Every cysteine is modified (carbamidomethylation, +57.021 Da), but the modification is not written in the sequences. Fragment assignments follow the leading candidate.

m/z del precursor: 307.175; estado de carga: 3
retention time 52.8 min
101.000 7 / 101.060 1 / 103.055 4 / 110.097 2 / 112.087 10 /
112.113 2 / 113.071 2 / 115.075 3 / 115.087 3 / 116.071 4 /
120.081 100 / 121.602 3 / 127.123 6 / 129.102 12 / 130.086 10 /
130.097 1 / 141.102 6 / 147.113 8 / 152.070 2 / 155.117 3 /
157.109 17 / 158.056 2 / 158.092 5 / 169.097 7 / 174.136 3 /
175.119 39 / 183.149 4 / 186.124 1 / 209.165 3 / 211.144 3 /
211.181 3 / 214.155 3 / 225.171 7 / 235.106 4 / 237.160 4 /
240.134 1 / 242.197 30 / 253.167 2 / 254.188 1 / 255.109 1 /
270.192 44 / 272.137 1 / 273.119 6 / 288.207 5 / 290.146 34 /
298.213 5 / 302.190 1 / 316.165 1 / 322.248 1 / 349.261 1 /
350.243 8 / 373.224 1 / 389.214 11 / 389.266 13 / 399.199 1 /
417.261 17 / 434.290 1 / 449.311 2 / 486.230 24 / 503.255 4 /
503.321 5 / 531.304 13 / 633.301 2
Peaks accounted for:
175.119 → y_1
290.146 → y_2
389.214 → y_3
503.255 → y_4
270.192 → b_2
417.261 → b_3
531.304 → b_4
157.109 → y_1-H2O
158.092 → y_1-NH3
272.137 → y_2-H2O
273.119 → y_2-NH3
486.230 → y_4-NH3
633.301 → y_5-NH3
253.167 → b_2-NH3
242.197 → a_2
389.266 → a_3
112.087 → immonium R-NH3
120.081 → immonium F
Peptide candidates:
- RLFNVDR, 0.98
Monoisotopic mass: 918.5035 Da
Share of listed intensity explained: 70%
Backbone bonds with an ion: 5 of 6
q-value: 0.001
Source protein: Proteasome subunit alpha type-3 (PSMA3, P25788)
Location: 66-72
Taxon: Homo sapiens
Precursor neutral mass: 918.503 Da

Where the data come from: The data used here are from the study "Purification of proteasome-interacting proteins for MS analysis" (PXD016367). Material from Homo sapiens was analysed. Sample conditions: strain: HCT116; material: cells; genotype: PSMD6-EGFP-3xFLAG knock-in (homozygous); treatment: formaldehyde cross-linking 0.2%; extract: anti-FLAG pull-down, FLAG peptide elution. Digestion: trypsin. The fragmentation method was HCD, and the measurements were made on Q Exactive.